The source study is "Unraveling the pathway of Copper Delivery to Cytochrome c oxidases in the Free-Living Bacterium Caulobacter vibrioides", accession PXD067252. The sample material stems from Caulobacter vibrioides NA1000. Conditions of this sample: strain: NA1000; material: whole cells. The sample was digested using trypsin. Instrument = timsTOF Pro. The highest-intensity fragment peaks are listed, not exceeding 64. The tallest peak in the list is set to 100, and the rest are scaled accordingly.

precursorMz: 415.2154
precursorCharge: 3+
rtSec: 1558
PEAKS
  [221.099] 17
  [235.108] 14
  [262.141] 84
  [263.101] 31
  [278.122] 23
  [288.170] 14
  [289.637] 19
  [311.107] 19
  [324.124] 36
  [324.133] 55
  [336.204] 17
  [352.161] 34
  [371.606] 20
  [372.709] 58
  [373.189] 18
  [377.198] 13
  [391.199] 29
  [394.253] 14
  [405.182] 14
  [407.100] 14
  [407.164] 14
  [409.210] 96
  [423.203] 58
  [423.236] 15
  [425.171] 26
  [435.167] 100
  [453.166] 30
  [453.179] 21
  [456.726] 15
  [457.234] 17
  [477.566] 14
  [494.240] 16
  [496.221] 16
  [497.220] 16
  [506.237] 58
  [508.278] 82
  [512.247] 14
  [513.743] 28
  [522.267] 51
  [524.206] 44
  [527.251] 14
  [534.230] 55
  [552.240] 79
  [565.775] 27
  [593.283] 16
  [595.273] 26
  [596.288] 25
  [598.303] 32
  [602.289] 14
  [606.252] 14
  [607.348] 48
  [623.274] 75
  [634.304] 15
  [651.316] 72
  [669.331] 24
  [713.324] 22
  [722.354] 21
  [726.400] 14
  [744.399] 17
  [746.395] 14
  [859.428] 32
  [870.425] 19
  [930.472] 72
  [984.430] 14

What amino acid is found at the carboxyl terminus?
K, that is, lysine.

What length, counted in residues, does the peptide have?
11 amino acid residues.

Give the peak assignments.
y(2) = 262.141, ADH internal = 324.133, HVV internal = 336.204, DHV internal = 352.161, y(6)^2 = 372.709, y(3)-18 = 391.199, y(3) = 409.210, ADHV internal = 423.203, y(4) = 508.278, y(10)^2 = 565.775, y(5) = 607.348, y(6)-18 = 726.400, y(6) = 744.399, y(7) = 859.428, y(8) = 930.472

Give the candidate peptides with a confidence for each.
{"LAEADHVVFDK": "99%"}

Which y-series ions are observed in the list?
y2, y3, y4, y5, y6, y7, y8 and y10.